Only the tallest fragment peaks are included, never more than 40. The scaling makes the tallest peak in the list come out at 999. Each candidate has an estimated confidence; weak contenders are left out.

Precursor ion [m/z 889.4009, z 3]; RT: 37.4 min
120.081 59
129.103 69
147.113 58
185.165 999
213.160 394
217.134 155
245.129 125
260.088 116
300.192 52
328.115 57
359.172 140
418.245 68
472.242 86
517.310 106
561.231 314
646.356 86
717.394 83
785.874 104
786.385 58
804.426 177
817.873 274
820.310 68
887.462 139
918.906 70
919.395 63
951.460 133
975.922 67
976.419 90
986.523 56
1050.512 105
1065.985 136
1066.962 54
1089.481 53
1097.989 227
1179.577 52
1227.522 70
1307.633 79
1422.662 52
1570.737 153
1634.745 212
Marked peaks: y1 +K (147.113), y3 +RD (418.245), y4 +V (517.310), y5 +E (646.356), y6 +A (717.394), y7 +S (804.426), y8 +M(+15.99) (951.460), y9 +V (1050.512), y10 +E (1179.577), y11 +Q (1307.633), y12 +D (1422.662), y14 +PD (1634.745), y14^2 (817.873), y16^2 +SD (918.906), y17^2 +N (975.922), y19^2 +PF (1097.989), y22^2 +SGD (1227.522), b2 +VI (213.160), b3 +S (300.192), b5 +GD (472.242), y1-H2O (129.103), y8-CH4SO (887.462), y14-CH4SO (1570.737), y14-CH4SO^2 (785.874), y19-CH4SO^2 (1065.985), y19-NH3^2 (1089.481), a2 (185.165), internal-PF-CO (217.134), internal-PF (245.129), internal-SGD (260.088), internal-DPD (328.115), internal-PFN (359.172), internal-PFNSD (561.231), F immonium (120.081), y17^2 M+1 (976.419)
Best hit: VISGDPFNSDPDDQEVM(+15.99)SAEVRDK - 99%
PTMs: oxidation on M17 | Chemical formula: C110H172N30O45S | Share of listed intensity explained: 95% | Bond coverage: 17 of 23 | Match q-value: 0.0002 | Measured neutral mass: 2665.181 Da

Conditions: Protease used: trypsin. Fragmentation was carried out by HCD.